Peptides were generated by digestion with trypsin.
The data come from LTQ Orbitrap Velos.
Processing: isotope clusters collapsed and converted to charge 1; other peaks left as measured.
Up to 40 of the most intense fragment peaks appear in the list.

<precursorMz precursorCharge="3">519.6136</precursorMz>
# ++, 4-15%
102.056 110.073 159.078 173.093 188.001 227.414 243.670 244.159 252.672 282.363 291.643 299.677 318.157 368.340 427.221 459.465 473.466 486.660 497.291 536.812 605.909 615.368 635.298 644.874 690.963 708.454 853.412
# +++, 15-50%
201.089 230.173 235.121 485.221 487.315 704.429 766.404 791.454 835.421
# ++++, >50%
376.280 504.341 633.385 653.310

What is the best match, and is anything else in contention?
PHSYPALSAEQK[TMT6plex], 99%

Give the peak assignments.
504.341 y2; 653.310 b6; 376.280 y1; 633.385 y3; 835.421 b8-H2O; 485.221 b4; 487.315 y2-NH3; 791.454 y5; 235.121 b2; 704.429 y4; 766.404 b7; 230.173 intact tag; 201.089 int(AE); 635.298 b6-H2O; 291.643 b5^2+; 244.159 y2-NH3^2+; 173.093 int(AE-CO); 102.056 imm(E); 159.078 int(SA); 615.368 y3-H2O; 110.073 imm(H); 427.221 b8^2+; 252.672 y2^2+; 318.157 b6-H2O^2+; 536.812 y8^2+

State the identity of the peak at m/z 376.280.
That peak, m/z 376.280, is y1: the last residue (K), charge 1+.

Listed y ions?
y1, y2, y3, y4, y5 and y8.